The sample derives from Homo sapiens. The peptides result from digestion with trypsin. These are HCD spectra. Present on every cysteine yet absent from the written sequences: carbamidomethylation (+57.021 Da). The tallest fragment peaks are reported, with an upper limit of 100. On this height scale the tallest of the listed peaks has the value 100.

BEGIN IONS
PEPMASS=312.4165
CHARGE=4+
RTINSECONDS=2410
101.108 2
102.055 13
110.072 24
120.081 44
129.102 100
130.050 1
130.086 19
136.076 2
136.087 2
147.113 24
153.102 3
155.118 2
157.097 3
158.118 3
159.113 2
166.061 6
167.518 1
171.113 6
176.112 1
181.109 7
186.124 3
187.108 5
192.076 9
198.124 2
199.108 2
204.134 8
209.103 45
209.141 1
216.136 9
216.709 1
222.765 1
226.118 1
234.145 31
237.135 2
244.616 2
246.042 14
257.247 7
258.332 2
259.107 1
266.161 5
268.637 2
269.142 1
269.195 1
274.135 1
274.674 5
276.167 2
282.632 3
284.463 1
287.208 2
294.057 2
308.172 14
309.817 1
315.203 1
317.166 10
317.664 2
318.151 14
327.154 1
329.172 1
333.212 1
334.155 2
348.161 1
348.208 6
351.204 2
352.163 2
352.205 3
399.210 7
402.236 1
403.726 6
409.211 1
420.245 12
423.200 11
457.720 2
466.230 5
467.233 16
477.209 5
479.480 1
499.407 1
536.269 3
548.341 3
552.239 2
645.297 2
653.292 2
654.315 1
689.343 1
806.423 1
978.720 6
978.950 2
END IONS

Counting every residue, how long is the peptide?
Residue count: 11.

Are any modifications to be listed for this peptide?
Modifications to report: none.

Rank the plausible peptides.
AHVDEFKSVSK - 99%

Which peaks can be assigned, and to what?
101.108 (immonium K) | 102.055 (immonium E) | 110.072 (immonium H) | 120.081 (immonium F) | 129.102 (y_1-H2O) | 130.086 (y_1-NH3) | 147.113 (y_1) | 159.113 (int. SV-CO) | 181.109 (a_2) | 187.108 (int. SV) | 209.103 (b_2) | 209.141 (int. HV-CO) | 216.136 (y_2-H2O) | 234.145 (y_2) | 237.135 (int. HV) | 266.161 (y_5-NH3++) | 274.674 (y_5++) | 308.172 (b_3) | 315.203 (y_3-H2O) | 333.212 (y_3) | 348.208 (y_6++) | 352.163 (int. HVD) | 402.236 (y_4-H2O) | 403.726 (y_7-H2O++) | 420.245 (y_4) | 423.200 (b_4) | 457.720 (b_8++) | 548.341 (y_5) | 552.239 (b_5)